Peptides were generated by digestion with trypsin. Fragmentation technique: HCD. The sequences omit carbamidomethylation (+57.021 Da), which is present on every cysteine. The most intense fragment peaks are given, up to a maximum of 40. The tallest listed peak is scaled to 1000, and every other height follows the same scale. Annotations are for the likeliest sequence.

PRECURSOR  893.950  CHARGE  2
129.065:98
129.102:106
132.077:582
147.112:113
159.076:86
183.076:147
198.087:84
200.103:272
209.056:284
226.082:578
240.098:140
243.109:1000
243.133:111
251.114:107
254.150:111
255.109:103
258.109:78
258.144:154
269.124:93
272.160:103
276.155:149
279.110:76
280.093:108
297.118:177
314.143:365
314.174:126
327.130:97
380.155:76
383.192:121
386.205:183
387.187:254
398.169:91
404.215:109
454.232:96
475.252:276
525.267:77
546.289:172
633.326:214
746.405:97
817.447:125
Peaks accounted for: {"243.11": "b2", "226.08": "b2-NH3", "314.14": "b3", "475.25": "y4", "200.10": "internal-QA", "387.19": "y3-NH3", "633.33": "y6", "386.21": "y3-H2O", "297.12": "b3-NH3", "546.29": "y5", "258.14": "y2-H2O", "276.16": "y2", "240.10": "internal-QE-H2O", "314.17": "internal-ALE", "817.45": "y8", "147.11": "y1", "254.15": "internal-SAL-H2O", "243.13": "internal-LE", "404.22": "y3", "129.10": "y1-H2O", "272.16": "internal-SAL", "746.41": "y7", "159.08": "internal-SA", "258.11": "internal-QE"}
Best match: NQAQQSALEALSAAQEK
Match confidence: 99%
Other possibilities: none
Modifications: none | Molecular formula: C73H123N23O29 | Calculated mass: 1785.8857 Da | Matched intensity: 69% | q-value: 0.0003 | Precursor neutral mass: 1785.885 Da | Residues whose order the peaks leave open: N1-Q2, Q4-E9